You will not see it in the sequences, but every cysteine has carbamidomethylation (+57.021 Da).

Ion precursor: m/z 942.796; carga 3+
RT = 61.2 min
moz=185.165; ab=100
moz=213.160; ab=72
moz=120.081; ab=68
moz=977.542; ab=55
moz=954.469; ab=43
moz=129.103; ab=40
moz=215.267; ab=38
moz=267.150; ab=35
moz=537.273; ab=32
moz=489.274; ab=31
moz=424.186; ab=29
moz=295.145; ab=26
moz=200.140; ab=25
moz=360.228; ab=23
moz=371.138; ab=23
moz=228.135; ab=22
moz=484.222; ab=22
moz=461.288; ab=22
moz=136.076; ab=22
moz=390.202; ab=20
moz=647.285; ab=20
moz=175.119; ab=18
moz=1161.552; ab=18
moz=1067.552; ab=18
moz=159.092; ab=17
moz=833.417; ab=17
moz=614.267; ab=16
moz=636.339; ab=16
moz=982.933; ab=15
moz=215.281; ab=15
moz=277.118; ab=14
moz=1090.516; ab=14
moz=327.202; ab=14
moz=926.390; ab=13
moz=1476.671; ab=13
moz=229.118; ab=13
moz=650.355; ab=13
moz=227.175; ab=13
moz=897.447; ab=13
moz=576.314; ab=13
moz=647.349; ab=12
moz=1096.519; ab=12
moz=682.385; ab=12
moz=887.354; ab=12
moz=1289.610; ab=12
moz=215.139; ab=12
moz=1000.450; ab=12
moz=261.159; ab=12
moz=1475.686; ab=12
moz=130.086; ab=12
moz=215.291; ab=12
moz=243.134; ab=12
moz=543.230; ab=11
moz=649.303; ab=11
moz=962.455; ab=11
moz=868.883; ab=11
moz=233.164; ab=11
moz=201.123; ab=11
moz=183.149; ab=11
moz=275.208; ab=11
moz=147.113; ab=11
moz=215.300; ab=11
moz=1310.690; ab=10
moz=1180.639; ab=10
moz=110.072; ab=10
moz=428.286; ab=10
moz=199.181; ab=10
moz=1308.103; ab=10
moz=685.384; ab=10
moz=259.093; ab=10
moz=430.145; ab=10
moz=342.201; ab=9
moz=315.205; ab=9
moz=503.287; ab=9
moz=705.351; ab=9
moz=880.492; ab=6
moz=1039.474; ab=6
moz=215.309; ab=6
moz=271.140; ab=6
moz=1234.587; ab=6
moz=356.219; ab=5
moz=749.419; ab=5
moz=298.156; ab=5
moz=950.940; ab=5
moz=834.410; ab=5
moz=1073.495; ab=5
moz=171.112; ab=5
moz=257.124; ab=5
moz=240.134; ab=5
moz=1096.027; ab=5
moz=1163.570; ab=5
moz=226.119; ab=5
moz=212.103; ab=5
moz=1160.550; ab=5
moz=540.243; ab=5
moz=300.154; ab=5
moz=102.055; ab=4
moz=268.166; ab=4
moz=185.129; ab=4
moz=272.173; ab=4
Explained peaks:
ion	m/z
y1	147.113
y2	275.208
y3	461.288
y4	576.314
y5	705.351
y6	833.417
y7	962.455
y8	1090.516
y9	1161.552
y10	1289.610
y12	1475.686
y14++	868.883
y15++	926.390
y16++	982.933
y17++	1039.474
y18++	1096.027
y19++	1160.550
b2	213.160
b3	360.228
b5	636.339
b6	749.419
y1-H2O	129.103
y1-NH3	130.086
y8-NH3	1073.495
y16-CH4SO++	950.940
a2	185.165
internal ILD	342.201
internal ELI	356.219
internal FEL	390.202
internal FFE	424.186
internal FELI	503.287
internal IFFE	537.273
Imm-E	102.055
Imm-F	120.081
Imm-W	159.092
y18++ M+1	1096.519
Rank 1: VIFFELILDNM(ox)GEQAQEQEDWKK, confident
Modified residues: oxidation on M11
Molecular formula: C127H192N30O41S
Intensity explained: 44%
Cleavages seen: 19 of 22
Measured neutral mass: 2825.366 Da
Residues the ladder does not order: V1-I2, N10-M11, G12-E13

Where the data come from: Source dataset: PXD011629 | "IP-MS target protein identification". Experimental condition: material: SDS-PAGE gel band of immunoprecipitate; treatment: immunoprecipitation with monoclonal antibody; extract: antibody pull-down, in-gel digest. Proteolysis was carried out with trypsin. Fragmentation mode: HCD.